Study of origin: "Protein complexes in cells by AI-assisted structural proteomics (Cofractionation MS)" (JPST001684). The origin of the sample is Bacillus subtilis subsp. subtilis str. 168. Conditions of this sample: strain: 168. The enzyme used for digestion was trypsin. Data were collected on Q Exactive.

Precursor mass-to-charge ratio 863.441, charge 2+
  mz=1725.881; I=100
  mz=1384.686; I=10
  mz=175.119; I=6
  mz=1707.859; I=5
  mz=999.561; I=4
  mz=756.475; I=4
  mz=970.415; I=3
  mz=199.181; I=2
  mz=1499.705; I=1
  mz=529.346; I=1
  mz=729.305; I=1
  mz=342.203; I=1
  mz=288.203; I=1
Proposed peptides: {"LLDYAEAGDNIGALLR + a sodium ion in place of a proton (+21.982 Da) (site open)": "40%"}
Observed mass: 1724.867 Da
Fragment annotation: 1725.881 [precursor], 1384.686 [y13], 175.119 [y1], 999.561 [y10], 756.475 [y7], 970.415 [b9], 199.181 [a2], 1499.705 [y14], 529.346 [y5], 342.203 [b3], 288.203 [y2]